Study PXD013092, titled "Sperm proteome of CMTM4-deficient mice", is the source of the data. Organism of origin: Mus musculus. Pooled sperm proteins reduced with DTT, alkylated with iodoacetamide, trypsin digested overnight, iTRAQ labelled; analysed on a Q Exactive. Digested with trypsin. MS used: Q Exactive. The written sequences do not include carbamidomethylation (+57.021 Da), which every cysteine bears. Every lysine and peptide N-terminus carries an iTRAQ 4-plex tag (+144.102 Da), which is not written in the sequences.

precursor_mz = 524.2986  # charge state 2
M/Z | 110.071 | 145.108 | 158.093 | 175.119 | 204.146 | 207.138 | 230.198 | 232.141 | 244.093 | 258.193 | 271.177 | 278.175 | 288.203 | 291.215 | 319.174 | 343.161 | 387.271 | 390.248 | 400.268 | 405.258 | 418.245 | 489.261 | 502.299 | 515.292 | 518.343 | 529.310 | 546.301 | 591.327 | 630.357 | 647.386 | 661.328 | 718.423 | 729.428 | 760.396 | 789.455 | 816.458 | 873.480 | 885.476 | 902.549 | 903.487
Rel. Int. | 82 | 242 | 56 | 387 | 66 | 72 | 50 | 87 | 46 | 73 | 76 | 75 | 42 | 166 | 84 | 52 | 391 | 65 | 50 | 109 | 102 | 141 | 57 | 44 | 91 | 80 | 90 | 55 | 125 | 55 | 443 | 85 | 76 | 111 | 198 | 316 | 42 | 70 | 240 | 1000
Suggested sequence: SSVQDVLR (near certain)
Explained intensity: 53%
Cleavages seen: 7 of 7
Protein's organism: Mus musculus
Residues whose order the peaks leave open: none
Labelled peaks: b5 (661.328), y3 (387.271), y1 (175.119), y7 (816.458), cleaved tag (145.108), y5 (630.357), b6 (760.396), b3 (418.245), b4 (546.301), b1 (232.141), b2 (319.174), y2-NH3 (271.177), y6 (729.428), a1 (204.146), a3 (390.248), y4 (502.299), y1-NH3 (158.093), internal VQD (343.161), internal QD (244.093), prec-H2O++ (515.292), b7 (873.480), y2 (288.203)